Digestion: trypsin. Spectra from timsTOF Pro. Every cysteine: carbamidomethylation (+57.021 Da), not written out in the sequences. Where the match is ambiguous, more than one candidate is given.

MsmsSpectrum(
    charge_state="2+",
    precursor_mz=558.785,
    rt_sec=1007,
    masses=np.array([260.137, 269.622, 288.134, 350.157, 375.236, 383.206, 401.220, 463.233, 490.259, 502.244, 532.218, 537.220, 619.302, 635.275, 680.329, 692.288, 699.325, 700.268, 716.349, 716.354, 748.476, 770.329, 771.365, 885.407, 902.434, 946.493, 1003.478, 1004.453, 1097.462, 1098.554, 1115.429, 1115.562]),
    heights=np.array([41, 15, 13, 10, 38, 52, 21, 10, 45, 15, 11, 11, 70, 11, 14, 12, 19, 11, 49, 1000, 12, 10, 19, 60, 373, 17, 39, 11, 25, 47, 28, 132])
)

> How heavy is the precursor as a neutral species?
A neutral mass of 1115.555 Da follows from (m/z − 1.00728) × 2.

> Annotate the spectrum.
y3+ = 375.236 | y4+ = 490.259 | y5+ = 619.302 | y6+ = 716.354 | y7+ = 902.434 | y8+ = 1003.478 | y8++ = 502.244 | b3+ = 401.220 | y6-NH3+ = 699.325 | y7-NH3+ = 885.407 | b3-H2O+ = 383.206 | internal TW-CO = 260.137 | internal TW = 288.134

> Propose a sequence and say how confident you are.
ITWPEDISR
Match confidence: secure
Not ruled out: none

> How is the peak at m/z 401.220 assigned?
The signal at m/z 401.220 corresponds to b3+, namely the first 3 residues (ITW), charge 1+.